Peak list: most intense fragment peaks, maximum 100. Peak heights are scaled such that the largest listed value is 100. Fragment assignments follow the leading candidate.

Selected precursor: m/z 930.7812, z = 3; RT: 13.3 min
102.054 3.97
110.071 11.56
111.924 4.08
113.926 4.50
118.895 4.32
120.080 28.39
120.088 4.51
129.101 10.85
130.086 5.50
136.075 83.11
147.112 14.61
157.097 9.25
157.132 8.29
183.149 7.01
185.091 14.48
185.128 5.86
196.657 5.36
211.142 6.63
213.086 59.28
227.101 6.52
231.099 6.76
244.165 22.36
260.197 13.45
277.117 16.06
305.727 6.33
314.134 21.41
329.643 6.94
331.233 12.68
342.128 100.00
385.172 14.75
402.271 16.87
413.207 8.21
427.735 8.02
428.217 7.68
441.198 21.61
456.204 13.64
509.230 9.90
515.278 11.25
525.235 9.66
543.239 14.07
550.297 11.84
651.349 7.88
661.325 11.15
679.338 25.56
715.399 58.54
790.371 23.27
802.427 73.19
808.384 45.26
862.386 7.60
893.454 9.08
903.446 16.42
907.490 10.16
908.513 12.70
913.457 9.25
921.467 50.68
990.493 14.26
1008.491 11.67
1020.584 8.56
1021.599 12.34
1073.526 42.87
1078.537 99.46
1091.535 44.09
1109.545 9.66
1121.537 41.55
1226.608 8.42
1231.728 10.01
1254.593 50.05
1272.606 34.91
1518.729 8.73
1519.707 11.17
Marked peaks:
- y1 +K, 147.112
- y2 +L, 260.197
- y3 +A, 331.233
- y4 +A, 402.271
- y7 +PSE, 715.399
- y8 +S, 802.427
- y10 +FE, 1078.537
- y14, 1518.729
- b5, 550.297
- b6 +E, 679.338
- b7 +E, 808.384
- b8 +L, 921.467
- b9 +S, 1008.491
- b10 +T, 1109.545
- b11 +Y, 1272.606
- y1-H2O, 129.101
- y1-NH3, 130.086
- y9-H2O, 913.457
- b6-H2O, 661.325
- b7-H2O, 790.371
- b8-H2O, 903.446
- b9-H2O, 990.493
- b10-H2O, 1091.535
- b11-H2O, 1254.593
- a1, 102.054
- a6, 651.349
- internal SP-CO, 157.097
- internal AL-CO, 157.132
- internal SP, 185.091
- internal AL, 185.128
- internal PD, 213.086
- internal FE, 277.117
- internal ESP, 314.134
- internal PDE, 342.128
- internal PSEA, 385.172
- internal PDEV, 441.198
- internal PSEAA, 456.204
- Imm-H, 110.071
- Imm-F, 120.080
- Imm-Y, 136.075
Peptide call: EGILHEELSTYPDEVFESPSEAALK, 99%
PTMs: none; Error: -2.4 ppm; Bond coverage: 14 of 24; Order taken from the database: E1-H5, P12-V15, F16-E17, P19-E21

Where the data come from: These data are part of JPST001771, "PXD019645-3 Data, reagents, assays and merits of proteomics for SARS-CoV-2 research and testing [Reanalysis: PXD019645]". Sample details: material: cells. Protease: trypsin. Acquired on Orbitrap Fusion Lumos.